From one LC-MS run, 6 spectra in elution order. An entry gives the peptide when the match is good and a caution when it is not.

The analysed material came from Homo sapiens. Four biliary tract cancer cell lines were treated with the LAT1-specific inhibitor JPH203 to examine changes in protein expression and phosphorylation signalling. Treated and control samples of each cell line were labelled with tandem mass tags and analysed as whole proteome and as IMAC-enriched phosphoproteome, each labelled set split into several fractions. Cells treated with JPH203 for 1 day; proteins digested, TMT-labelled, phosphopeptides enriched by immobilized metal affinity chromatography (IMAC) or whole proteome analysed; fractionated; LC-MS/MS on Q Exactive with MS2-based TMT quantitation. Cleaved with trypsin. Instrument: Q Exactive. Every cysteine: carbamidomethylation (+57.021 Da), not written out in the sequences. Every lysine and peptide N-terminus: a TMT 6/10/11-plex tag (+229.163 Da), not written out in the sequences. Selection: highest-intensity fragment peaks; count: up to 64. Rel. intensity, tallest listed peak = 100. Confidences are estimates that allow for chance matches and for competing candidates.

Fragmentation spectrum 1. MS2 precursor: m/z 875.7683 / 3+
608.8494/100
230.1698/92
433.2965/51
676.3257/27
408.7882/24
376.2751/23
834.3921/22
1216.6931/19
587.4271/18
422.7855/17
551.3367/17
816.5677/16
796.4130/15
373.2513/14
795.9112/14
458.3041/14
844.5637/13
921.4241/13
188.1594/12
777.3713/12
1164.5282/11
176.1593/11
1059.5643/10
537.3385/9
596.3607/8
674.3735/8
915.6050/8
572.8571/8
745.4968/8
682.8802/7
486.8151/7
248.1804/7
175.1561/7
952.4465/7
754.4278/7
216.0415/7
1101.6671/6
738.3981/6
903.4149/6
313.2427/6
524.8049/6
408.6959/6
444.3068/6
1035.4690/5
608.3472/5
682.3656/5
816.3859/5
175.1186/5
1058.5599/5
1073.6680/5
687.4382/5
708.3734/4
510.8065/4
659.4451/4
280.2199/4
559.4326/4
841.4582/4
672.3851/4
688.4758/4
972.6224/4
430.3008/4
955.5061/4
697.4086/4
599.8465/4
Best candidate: KTGVAGEDMQDNSGTY[Phospho]GK
Confidence: secure
Share of listed intensity explained: 74% | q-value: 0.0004 | Order not shown by the fragments: none
Peak assignments: 376.2751 y1, 433.2965 y2, 676.3257 y3, 777.3713 y4, 834.3921 y5, 921.4241 y6, 1035.4690 y7, 587.4271 b1, 688.4758 b2, 745.4968 b3, 373.2513 b3(2+), 844.5637 b4, 422.7855 b4(2+), 915.6050 b5, 458.3041 b5(2+), 972.6224 b6, 486.8151 b6(2+), 1101.6671 b7, 551.3367 b7(2+), 1216.6931 b8, 608.8494 b8(2+), 674.3735 b9(2+), 738.3981 b10(2+), 795.9112 b11(2+), 816.3859 y5-H2O, 408.6959 y5-H2O(2+), 903.4149 y6-H2O, 599.8465 b8-H2O(2+), 559.4326 a1, 816.5677 a4, 1073.6680 a7, 216.0415 Imm-Y(ph), 230.1698 intact tag, 796.4130 b11(2+) M+1

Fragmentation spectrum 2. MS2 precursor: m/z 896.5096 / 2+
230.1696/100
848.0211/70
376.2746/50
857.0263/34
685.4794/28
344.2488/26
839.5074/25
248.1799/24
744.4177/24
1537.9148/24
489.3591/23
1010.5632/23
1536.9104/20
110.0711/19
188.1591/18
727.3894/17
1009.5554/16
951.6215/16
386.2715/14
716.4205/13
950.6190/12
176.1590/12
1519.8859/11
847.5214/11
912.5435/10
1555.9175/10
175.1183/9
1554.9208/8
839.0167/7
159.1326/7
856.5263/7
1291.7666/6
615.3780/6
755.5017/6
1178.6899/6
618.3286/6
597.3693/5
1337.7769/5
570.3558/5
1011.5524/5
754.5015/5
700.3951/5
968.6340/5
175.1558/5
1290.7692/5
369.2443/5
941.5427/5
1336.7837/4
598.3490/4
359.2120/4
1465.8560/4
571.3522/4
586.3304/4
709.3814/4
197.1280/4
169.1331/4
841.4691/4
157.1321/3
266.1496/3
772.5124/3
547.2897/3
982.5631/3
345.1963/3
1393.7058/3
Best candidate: RQTEPVS[Phospho]PVLK
Confidence: secure
Share of listed intensity explained: 40% | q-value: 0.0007 | Order not shown by the fragments: Q2-T3, V6-S7, P8-V9
Peak assignments: 376.2746 y1, 489.3591 y2, 685.4794 y4, 386.2715 b1, 615.3780 b3, 744.4177 b4, 841.4691 b5, 754.5015 y5-H3PO4, 950.6190 y7-H3PO4, 597.3693 b3-H2O, 598.3490 b3-NH3, 727.3894 b4-NH3, 1009.5554 b7-H3PO4, 716.4205 a4, 847.5214 precursor-H3PO4(2+), 230.1696 intact tag

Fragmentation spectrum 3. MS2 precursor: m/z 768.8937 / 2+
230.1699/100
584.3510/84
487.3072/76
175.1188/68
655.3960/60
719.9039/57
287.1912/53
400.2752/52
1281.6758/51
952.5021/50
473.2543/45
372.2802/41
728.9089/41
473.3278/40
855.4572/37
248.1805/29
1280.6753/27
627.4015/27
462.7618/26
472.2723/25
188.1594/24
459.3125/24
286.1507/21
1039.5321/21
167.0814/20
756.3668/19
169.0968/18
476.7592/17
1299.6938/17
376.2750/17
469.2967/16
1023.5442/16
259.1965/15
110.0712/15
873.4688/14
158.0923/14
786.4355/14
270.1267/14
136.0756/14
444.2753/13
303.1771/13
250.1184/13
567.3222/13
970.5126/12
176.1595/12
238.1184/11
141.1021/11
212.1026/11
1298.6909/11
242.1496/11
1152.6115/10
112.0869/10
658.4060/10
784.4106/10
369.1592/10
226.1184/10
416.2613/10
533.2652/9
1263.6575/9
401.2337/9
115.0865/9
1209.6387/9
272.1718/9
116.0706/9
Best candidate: GLSPAMS[Phospho]PALQR
Confidence: probable
Lower-ranked matches: GLS[Phospho]PAMSPALQR (outside chance)
The peaks do not settle the modification site.
Share of listed intensity explained: 56% | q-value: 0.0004 | Order not shown by the fragments: P4-A5, S7-A9
Peak assignments under the best match: 175.1188 y1, 303.1771 y2, 416.2613 y3, 287.1912 b1, 400.2752 b2, 487.3072 b3, 655.3960 b5, 786.4355 b6, 158.0923 y1-NH3, 286.1507 y2-NH3, 567.3222 y5-NH3, 784.4106 y7-H3PO4, 476.7592 y9-H3PO4(2+), 1039.5321 y10-H3PO4, 1152.6115 y11-H3PO4, 469.2967 b3-H2O, 855.4572 b7-H3PO4, 952.5021 b8-H3PO4, 1023.5442 b9-H3PO4, 259.1965 a1, 372.2802 a2, 459.3125 a3, 627.4015 a5, 719.9039 precursor-H3PO4(2+), 141.1021 internal-PA-CO, 169.0968 internal-PA, 242.1496 internal-LQ, 112.0869 Imm-R-NH3, 230.1699 intact tag

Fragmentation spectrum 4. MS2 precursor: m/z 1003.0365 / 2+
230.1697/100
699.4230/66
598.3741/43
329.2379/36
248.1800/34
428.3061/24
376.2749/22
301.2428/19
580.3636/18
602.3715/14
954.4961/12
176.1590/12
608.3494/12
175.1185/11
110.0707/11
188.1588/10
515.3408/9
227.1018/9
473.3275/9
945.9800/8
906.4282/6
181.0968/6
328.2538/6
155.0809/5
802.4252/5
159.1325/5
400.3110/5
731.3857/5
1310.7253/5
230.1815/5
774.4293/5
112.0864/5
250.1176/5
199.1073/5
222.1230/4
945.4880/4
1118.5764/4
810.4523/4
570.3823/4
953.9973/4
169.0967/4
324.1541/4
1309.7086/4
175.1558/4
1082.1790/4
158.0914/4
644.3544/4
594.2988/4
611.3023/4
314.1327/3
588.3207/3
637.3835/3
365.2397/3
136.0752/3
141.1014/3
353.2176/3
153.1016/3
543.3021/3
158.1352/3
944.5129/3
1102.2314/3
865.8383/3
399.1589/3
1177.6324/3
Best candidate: VVST[Phospho]PPSVTEPPEK
Confidence: probable
Share of listed intensity explained: 54% | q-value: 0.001 | Order not shown by the fragments: P5-E10, P12-E13
Peak assignments: 376.2749 y1, 602.3715 y3, 699.4230 y4, 1309.7086 y10, 329.2379 b1, 428.3061 b2, 515.3408 b3, 810.4523 y5-H2O, 598.3741 b4-H3PO4, 301.2428 a1, 400.3110 a2, 324.1541 internal-EPP, 611.3023 internal-PPSVTE, 230.1697 intact tag

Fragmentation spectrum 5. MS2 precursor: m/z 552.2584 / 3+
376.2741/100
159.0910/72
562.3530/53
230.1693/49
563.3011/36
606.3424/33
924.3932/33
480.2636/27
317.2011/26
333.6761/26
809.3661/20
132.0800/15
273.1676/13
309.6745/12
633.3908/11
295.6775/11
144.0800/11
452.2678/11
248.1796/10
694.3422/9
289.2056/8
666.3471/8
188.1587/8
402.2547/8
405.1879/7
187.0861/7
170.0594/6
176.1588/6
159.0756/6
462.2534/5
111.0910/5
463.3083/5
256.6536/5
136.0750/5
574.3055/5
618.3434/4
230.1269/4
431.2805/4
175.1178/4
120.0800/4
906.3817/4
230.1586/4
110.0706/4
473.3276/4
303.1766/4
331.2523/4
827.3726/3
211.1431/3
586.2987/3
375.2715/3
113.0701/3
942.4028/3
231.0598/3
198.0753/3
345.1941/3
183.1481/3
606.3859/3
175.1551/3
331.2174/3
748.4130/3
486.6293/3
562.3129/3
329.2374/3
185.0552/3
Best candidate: SYT[Phospho]MDDAWK
Confidence: secure
Share of listed intensity explained: 63% | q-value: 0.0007 | Order not shown by the fragments: T3-D5
Peak assignments: 376.2741 y1, 562.3530 y2, 633.3908 y3, 748.4130 y4, 317.2011 b1, 480.2636 b2, 273.1676 y2-NH3(2+), 462.2534 b2-H2O, 563.3011 b3-H3PO4, 694.3422 b4-H3PO4, 809.3661 b5-H3PO4, 924.3932 b6-H3PO4, 289.2056 a1, 452.2678 a2, 231.0598 internal-DD, 136.0750 Imm-Y, 159.0910 Imm-W, 230.1693 intact tag

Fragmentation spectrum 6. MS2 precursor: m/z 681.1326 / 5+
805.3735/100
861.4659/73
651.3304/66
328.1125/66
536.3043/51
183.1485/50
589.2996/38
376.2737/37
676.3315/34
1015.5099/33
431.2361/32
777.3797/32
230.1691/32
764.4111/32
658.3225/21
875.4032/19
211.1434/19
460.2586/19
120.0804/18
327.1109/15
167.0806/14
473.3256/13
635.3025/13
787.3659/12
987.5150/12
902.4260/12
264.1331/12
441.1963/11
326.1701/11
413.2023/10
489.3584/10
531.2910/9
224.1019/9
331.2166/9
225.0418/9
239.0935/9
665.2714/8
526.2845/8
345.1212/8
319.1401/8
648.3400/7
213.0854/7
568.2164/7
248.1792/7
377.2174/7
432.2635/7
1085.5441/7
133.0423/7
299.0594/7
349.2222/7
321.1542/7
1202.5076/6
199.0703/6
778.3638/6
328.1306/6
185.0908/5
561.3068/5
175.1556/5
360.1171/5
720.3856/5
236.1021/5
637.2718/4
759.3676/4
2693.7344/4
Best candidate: TEESEPLPSCPGS[Phospho]PPLPDDLLPLDCK
Confidence: uncertain
Lower-ranked matches: TEESEPLPS[Phospho]CPGSPPLPDDLLPLDCK (outside chance)
The peaks do not settle the modification site.
Peak assignments under the best match: 376.2737 y1, 536.3043 y2, 651.3304 y3, 326.1701 y3(2+), 764.4111 y4, 861.4659 y5, 431.2361 y5(2+), 331.2166 b1, 460.2586 b2, 589.2996 b3, 676.3315 b4, 805.3735 b5, 902.4260 b6, 1015.5099 b7, 658.3225 b4-H2O, 787.3659 b5-H2O, 432.2635 a2, 561.3068 a3, 648.3400 a4, 777.3797 a5, 987.5150 a7, 167.0806 internal-PS-H2O, 183.1485 internal-PL-CO, 185.0908 internal-PS, 211.1434 internal-PL, 213.0854 internal-PD, 327.1109 internal-PSC-H2O, 328.1125 internal-PDD, 345.1212 internal-PSC, 441.1963 internal-LPDD, 635.3025 internal-PPLPDD, 133.0423 Imm-C(cam), 230.1691 intact tag